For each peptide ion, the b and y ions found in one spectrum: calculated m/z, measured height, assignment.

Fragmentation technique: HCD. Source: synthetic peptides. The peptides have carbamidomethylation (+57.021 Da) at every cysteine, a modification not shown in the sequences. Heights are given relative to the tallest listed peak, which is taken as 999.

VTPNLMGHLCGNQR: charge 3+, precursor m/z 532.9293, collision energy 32
> 175.119 200 "y1"
> 201.123 430 "b2"
> 303.178 20 "y2"
> 317.640 10 "y5^2"
> 374.182 50 "y6^2"
> 417.220 30 "y3"
> 442.711 160 "y7^2"
> 471.222 290 "y8^2"
> 474.242 190 "y4"
> 536.742 410 "y9^2"
> 593.284 529 "y10^2"
> 634.273 509 "y5"
> 650.306 899 "y11^2"
> 698.832 999 "y12^2"
> 747.357 370 "y6"
> 749.356 50 "y13^2"
> 884.416 130 "y7"
> 941.437 370 "y8"
> 1072.478 190 "y9"
> 1185.562 50 "y10"
> 1299.604 20 "y11"

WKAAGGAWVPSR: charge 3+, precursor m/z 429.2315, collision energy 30
> 158.094 20 "b2^2"
> 175.119 150 "y1"
> 180.106 130 "y3^2"
> 229.640 20 "y4^2"
> 262.151 70 "y2"
> 286.153 20 "b6^2"
> 315.182 20 "b2"
> 359.204 999 "y3"
> 386.219 20 "b3"
> 415.219 20 "y8^2"
> 457.256 20 "b4"
> 458.272 230 "y4"
> 571.299 40 "b6"
> 642.336 190 "b7"
> 644.352 80 "y5"
> 828.415 140 "b8"
> 829.432 60 "y8"

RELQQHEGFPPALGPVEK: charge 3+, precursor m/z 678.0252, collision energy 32
> 147.113 220 "y1"
> 276.155 120 "y2"
> 396.709 410 "b6^2"
> 399.235 40 "b3"
> 405.740 190 "y8^2"
> 454.266 739 "y9^2"
> 461.230 609 "b7^2"
> 472.277 160 "y4"
> 489.741 999 "b8^2"
> 527.294 130 "b4"
> 529.298 290 "y5"
> 563.275 539 "b9^2"
> 611.802 180 "b10^2"
> 642.382 150 "y6"
> 655.352 500 "b5"
> 660.328 80 "b11^2"
> 689.362 30 "y13^2"
> 695.847 210 "b12^2"
> 713.419 120 "y7"
> 752.389 80 "b13^2"
> 753.391 50 "y14^2"
> 780.900 210 "b14^2"
> 792.411 170 "b6"
> 810.472 519 "y8"
> 829.426 30 "b15^2"
> 878.960 20 "b16^2"
> 907.525 889 "y9"
> 921.454 50 "b7"
> 938.484 20 "y17^2"
> 978.475 90 "b8"
> 1054.593 50 "y10"
> 1111.615 150 "y11"
> 1125.544 360 "b9"
> 1240.657 50 "y12"

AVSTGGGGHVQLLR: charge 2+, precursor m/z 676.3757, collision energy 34
> 171.113 529 "b2"
> 175.119 869 "y1"
> 258.145 370 "b3"
> 288.203 290 "y2"
> 401.287 210 "y3"
> 468.772 100 "y9^2"
> 497.283 529 "y10^2"
> 529.346 370 "y4"
> 547.807 430 "y11^2"
> 591.323 539 "y12^2"
> 628.414 360 "y5"
> 724.337 70 "b9"
> 765.473 180 "y6"
> 822.494 100 "y7"
> 879.516 100 "y8"
> 936.537 490 "y9"
> 993.559 999 "y10"
> 1094.607 330 "y11"
> 1181.639 699 "y12"

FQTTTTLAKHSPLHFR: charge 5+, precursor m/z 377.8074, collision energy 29
> 175.119 200 "y1"
> 230.127 260 "y3^2"
> 276.134 609 "b2"
> 286.669 70 "y4^2"
> 298.496 140 "y7^3"
> 322.187 460 "y2"
> 335.195 300 "y5^2"
> 341.195 20 "y8^3"
> 364.874 160 "y9^3"
> 377.182 180 "b3"
> 378.711 270 "y6^2"
> 402.568 130 "y10^3"
> 406.216 20 "b11^3"
> 436.251 140 "y11^3"
> 447.241 509 "y7^2"
> 459.246 679 "y3"
> 511.288 110 "y8^2"
> 546.807 370 "y9^2"
> 572.330 280 "y4"
> 603.349 100 "y10^2"
> 653.873 20 "y11^2"
> 669.383 999 "y5"
> 756.415 659 "y6"
> 893.474 270 "y7"

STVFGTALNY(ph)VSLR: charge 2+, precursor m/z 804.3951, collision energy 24
> 175.119 100 "y1"
> 189.087 80 "b2"
> 288.155 330 "b3"
> 288.203 70 "y2"
> 375.235 220 "y3"
> 435.224 160 "b4"
> 474.303 140 "y4"
> 492.245 50 "b5"
> 508.252 20 "y8^2"
> 558.776 20 "y9^2"
> 587.287 60 "y10^2"
> 593.293 60 "b6"
> 660.821 999 "y11^2"
> 664.330 100 "b7"
> 710.355 330 "y12^2"
> 717.333 190 "y5"
> 777.414 60 "b8"
> 831.376 619 "y6"
> 891.457 20 "b9"
> 944.460 729 "y7"
> 1015.497 669 "y8"
> 1116.545 310 "y9"
> 1134.487 60 "b10"
> 1173.566 929 "y10"
> 1233.555 50 "b11"
> 1320.635 400 "y11"
> 1419.703 20 "y12"

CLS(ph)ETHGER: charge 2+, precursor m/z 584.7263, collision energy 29
> 175.119 400 "y1"
> 274.122 719 "b2"
> 300.148 180 "y5^2"
> 361.183 999 "y3"
> 448.169 350 "y7^2"
> 498.242 949 "y4"
> 504.711 220 "y8^2"
> 599.290 909 "y5"
> 728.332 679 "y6"
> 895.331 769 "y7"

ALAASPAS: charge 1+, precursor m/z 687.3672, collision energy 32
> 177.087 30 "y2"
> 185.128 150 "b2"
> 256.166 320 "b3"
> 274.140 999 "y3"
> 327.203 120 "b4"
> 361.172 290 "y4"
> 414.235 130 "b5"
> 511.287 40 "b6"
> 582.325 20 "b7"

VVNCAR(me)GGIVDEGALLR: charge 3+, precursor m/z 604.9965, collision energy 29
> 175.119 20 "y1"
> 199.144 110 "b2"
> 288.203 10 "y2"
> 313.187 10 "b3"
> 401.287 20 "y3"
> 414.711 10 "b8^2"
> 471.253 20 "b9^2"
> 472.324 10 "y4"
> 529.346 100 "y5"
> 635.367 10 "y12^2"
> 658.388 90 "y6"
> 670.886 50 "y13^2"
> 750.901 110 "y14^2"
> 773.415 160 "y7"
> 807.923 999 "y15^2"
> 828.414 30 "b8"
> 857.457 180 "y16^2"
> 872.484 60 "y8"
> 941.499 70 "b9"
> 1040.567 10 "b10"

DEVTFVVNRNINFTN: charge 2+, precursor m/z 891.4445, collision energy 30
> 133.061 100 "y1"
> 234.108 210 "y2"
> 245.077 999 "b2"
> 344.145 420 "b3"
> 381.177 120 "y3"
> 445.193 390 "b4"
> 495.220 30 "y4"
> 530.775 40 "b9^2"
> 592.261 180 "b5"
> 644.338 80 "b11^2"
> 691.330 170 "b6"
> 878.448 70 "y7"
> 992.491 320 "y8"
> 1060.542 140 "b9"
> 1091.559 559 "y9"
> 1174.585 300 "b10"
> 1190.628 360 "y10"
> 1287.669 450 "b11"
> 1337.696 280 "y11"
> 1401.712 300 "b12"
> 1438.744 200 "y12"
> 1548.781 80 "b13"

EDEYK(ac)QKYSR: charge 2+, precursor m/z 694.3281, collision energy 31
> 175.119 180 "y1"
> 245.077 260 "b2"
> 262.151 360 "y2"
> 374.119 300 "b3"
> 425.214 669 "y3"
> 426.240 250 "y6^2"
> 507.772 609 "y7^2"
> 537.183 60 "b4"
> 553.309 619 "y4"
> 572.293 599 "y8^2"
> 629.807 330 "y9^2"
> 681.368 999 "y5"
> 707.288 60 "b5"
> 835.347 20 "b6"
> 851.473 769 "y6"
> 1014.537 420 "y7"
> 1126.505 60 "b8"
> 1143.579 160 "y8"
> 1213.537 30 "b9"
> 1258.606 40 "y9"

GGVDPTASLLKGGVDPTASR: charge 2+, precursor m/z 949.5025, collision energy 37
> 175.119 50 "y1"
> 214.119 50 "b3"
> 262.151 10 "y2"
> 329.146 60 "b4"
> 333.188 20 "y3"
> 426.198 20 "b5"
> 434.236 30 "y4"
> 494.265 10 "y10^2"
> 527.246 20 "b6"
> 531.289 999 "y5"
> 598.283 40 "b7"
> 646.315 30 "y6"
> 685.315 30 "b8"
> 745.384 10 "y7"
> 785.433 90 "y16^2"
> 798.399 20 "b9"
> 802.405 50 "y8"
> 842.947 10 "y17^2"
> 859.427 260 "y9"
> 911.483 10 "b10"
> 987.522 200 "y10"
> 1039.578 30 "b11"
> 1100.606 140 "y11"
> 1213.690 60 "y12"
> 1300.722 100 "y13"
> 1367.717 20 "b15"
> 1371.759 40 "y14"
> 1472.807 20 "y15"
> 1569.859 40 "y16"

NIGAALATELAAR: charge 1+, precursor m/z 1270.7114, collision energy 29
> 175.119 649 "y1"
> 427.230 150 "b5"
> 430.277 999 "y4"
> 611.351 130 "b7"
> 731.405 100 "y7"
> 841.441 180 "b9"
> 954.525 260 "b10"
> 1025.563 230 "b11"
> 1096.600 180 "b12"